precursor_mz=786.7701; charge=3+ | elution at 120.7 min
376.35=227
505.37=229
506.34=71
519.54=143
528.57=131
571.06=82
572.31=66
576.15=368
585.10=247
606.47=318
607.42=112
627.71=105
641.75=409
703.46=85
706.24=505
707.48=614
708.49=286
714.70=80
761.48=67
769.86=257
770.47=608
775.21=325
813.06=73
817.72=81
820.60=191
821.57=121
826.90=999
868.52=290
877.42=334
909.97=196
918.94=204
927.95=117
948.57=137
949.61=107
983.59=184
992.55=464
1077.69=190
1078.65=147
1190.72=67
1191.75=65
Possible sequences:
1) (+229.16)-NVETHTGSLIEQLTTEK(+229.16) [0.99]
Modifications: a TMT 6/10/11-plex tag on the N-terminus and a TMT 6/10/11-plex tag on K17; Monoisotopic mass: 2357.2844 Da; Matched intensity: 68%; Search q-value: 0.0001; From protein: Transcriptional repressor NF-X1 (NFX1, Q12986); Protein positions: 339-355; Precursor neutral mass: 2357.288 Da
Peak assignments: y1 = 376.35, y2 = 505.37, y2+i = 506.34, b8-18^2 = 519.54, b8^2 = 528.57, b3 = 572.31, b9^2 = 585.10, y3 = 606.47, y3+i = 607.42, b10^2 = 641.75, b11^2 = 706.24, y4 = 707.48, y4+i = 708.49, b12^2 = 769.86, y12^2 = 775.21, b13-18^2 = 817.72, y5 = 820.60, y5+i = 821.57, b13^2 = 826.90, b14^2 = 877.42, b15^2 = 927.95, y6 = 948.57, y7 = 1077.69, y7+i = 1078.65, y8 = 1190.72

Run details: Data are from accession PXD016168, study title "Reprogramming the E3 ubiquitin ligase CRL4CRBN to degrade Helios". Material from Homo sapiens was analysed. Recorded for this sample: run type: fraction series; strain: Jurkat; material: cells; health: T-cell acute lymphoblastic leukemia cell line; time: 4 hours; tmt channels: vehicle (DMSO) x3, ALV1 1 µM, ALV2 1 µM; fraction: 10. The proteins were cleaved with trypsin. Note that the data were acquired on Orbitrap Fusion Lumos with CID fragmentation. Fragments were measured at unit resolution, so match them within 0.5 m/z.